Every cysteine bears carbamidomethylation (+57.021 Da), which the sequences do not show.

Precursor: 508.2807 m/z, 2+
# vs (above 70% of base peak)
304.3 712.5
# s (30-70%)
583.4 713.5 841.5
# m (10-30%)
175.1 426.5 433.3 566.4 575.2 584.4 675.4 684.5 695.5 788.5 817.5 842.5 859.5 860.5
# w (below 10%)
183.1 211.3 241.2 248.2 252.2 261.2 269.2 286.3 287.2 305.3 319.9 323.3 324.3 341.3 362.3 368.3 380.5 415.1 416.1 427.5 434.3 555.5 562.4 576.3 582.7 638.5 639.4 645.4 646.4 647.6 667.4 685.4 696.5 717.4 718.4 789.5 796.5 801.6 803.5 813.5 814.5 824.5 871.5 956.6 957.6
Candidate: RALLEEER, 99%
Modifications: none | Calculated monoisotopic mass: 1014.5458 Da | Error: +1.0 ppm | Bond coverage: 7 of 7 | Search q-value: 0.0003
Peak identities: 175.1 = y1 | 211.3 = b2-NH3 | 286.3 = y2-H2O | 287.2 = y2-NH3 | 304.3 = y2 | 323.3 = b3-H2O | 324.3 = b3-NH3 | 341.3 = b3 | 433.3 = y3 | 434.3 = y3 iso1 | 555.5 = a5 | 562.4 = y4 | 566.4 = b5-NH3 | 583.4 = b5 | 584.4 = b5 iso1 | 675.4 = y5 | 684.5 = a6 | 695.5 = b6-NH3 | 696.5 = b6-NH3 iso1 | 712.5 = b6 | 713.5 = b6 iso1 | 788.5 = y6 | 789.5 = y6 iso1 | 813.5 = a7 | 824.5 = b7-NH3 | 841.5 = b7 | 859.5 = y7 | 860.5 = y7 iso1

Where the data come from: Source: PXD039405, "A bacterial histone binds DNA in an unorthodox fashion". Cleavage enzyme: trypsin. The technique used to fragment the peptides was CID. Fragment masses are of low resolution, good to about 0.5 m/z.